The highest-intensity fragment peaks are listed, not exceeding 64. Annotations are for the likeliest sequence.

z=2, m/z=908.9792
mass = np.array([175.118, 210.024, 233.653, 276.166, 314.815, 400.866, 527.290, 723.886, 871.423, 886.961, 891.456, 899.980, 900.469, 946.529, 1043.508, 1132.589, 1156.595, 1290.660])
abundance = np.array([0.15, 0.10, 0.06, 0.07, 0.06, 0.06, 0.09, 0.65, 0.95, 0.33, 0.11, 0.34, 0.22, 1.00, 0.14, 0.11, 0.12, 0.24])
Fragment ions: 175.118: y1+; 276.166: y2+; 946.529: y9+; 1132.589: y11+; 1290.660: y13+; 723.886: y14++; 527.290: b5+; 871.423: b9+; 1043.508: b11+; 1156.595: b12+; 899.980: prec-H2O++; 900.469: prec-NH3++
Proposed peptide: VVGDRGTADATILSANTR, high
Modifications: none | Formula: C74H129N25O28 | Bonds covered: 8 of 17 | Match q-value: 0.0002 | Precursor neutral mass: 1815.944 Da | Order not shown by the fragments: V1-D4, G6-T7, A8-D9, A10-T11, L13-N16

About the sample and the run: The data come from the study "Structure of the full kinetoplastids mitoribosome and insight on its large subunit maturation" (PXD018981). The study's record names Leishmania tarentolae and Trypanosoma cruzi cruzi. Protein cleavage by trypsin. Acquisition instrument: Q Exactive.